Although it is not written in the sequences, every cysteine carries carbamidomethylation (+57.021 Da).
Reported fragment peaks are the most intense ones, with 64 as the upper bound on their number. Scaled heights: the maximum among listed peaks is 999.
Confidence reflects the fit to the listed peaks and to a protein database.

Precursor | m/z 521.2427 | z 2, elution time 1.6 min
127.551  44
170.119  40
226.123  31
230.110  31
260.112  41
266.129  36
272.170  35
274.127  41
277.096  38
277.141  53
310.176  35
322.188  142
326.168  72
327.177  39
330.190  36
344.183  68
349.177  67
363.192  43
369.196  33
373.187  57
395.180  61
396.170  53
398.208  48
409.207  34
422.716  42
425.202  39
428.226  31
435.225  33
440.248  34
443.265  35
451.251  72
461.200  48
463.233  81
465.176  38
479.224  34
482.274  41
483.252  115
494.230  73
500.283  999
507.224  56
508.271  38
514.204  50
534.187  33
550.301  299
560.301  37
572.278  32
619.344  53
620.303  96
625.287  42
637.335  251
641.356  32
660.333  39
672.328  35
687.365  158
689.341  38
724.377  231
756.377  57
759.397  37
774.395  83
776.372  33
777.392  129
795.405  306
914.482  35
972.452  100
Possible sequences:
- DMASHPIDR 99%
Precursor mass error: -0.1 ppm; Backbone bonds with an ion: 4 of 8; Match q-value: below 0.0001; Residues the ladder does not order: D1-M2, P6-R9
Annotation: 326.168 int(PID), 398.208 y7++, 482.274 y4-H2O, 483.252 y4-NH3, 500.283 y4, 620.303 y5-NH3, 637.335 y5, 724.377 y6, 777.392 y7-H2O, 795.405 y7

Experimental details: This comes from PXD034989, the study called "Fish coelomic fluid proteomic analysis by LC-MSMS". For digestion, trypsin was used. Measured on timsTOF Pro.